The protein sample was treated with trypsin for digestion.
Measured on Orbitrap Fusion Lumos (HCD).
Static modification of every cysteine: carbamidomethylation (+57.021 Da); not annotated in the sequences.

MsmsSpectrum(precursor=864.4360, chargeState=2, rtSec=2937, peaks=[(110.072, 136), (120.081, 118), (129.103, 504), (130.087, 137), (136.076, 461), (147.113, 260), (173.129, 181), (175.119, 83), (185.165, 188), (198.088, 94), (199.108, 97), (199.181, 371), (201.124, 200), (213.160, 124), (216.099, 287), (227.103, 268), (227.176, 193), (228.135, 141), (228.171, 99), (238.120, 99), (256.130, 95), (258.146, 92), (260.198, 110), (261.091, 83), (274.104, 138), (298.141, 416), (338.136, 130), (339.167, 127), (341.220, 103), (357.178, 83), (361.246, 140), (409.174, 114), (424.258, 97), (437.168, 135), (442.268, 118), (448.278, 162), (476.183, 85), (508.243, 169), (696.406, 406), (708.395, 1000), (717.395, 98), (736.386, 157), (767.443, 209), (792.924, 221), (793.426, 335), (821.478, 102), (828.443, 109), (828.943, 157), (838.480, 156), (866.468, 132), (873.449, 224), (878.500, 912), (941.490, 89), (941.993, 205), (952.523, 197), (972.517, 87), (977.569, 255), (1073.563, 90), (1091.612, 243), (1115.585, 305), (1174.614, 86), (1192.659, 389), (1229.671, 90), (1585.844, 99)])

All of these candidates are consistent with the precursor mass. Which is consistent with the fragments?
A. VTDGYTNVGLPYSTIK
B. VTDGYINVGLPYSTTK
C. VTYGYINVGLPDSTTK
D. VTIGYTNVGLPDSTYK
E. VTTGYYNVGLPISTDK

A.

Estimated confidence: 0.90
Ion assignments:
  129.103 y1-H2O
  130.087 y1-NH3
  136.076 immonium Y
  147.113 y1
  173.129 a2
  201.124 b2
  260.198 y2
  274.104 int. TDG
  298.141 b3-H2O
  361.246 y3
  437.168 int. TDGY
  448.278 y4
  708.395 y6
  821.478 y7
  878.500 y8
  977.569 y9
  1091.612 y10
  1192.659 y11